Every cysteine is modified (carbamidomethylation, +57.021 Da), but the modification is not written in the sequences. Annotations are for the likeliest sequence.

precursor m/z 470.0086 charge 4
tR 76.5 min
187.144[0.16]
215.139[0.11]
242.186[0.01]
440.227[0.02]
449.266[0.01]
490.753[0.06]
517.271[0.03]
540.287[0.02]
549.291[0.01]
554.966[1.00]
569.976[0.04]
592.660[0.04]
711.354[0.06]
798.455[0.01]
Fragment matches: 554.966 y15+++, 187.144 a2, 215.139 b2, 711.354 y13++, 490.753 y9++, 592.660 y16+++, 540.287 y10++, 440.227 y8++, 798.455 b7, 242.186 y2-H2O, 449.266 b8++
Best match: TLLKPNMVTPGHACPIK
Estimated probability: 90%
Not ruled out: none in contention
Modifications: only the fixed ones
Error: -0.5 ppm
Share of listed intensity explained: 95%
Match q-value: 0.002
Precursor neutral mass: 1876.005 Da

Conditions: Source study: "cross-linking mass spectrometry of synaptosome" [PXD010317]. This one is from Mus musculus. Recorded for this sample: run type: fraction series; strain: C57BL/6; material: hippocampus; extract: synaptosome fraction; treatment: DSSO cross-linking; fraction: SCX fraction 18. The digestion used trypsin. Setup: LTQ Orbitrap Elite, CID.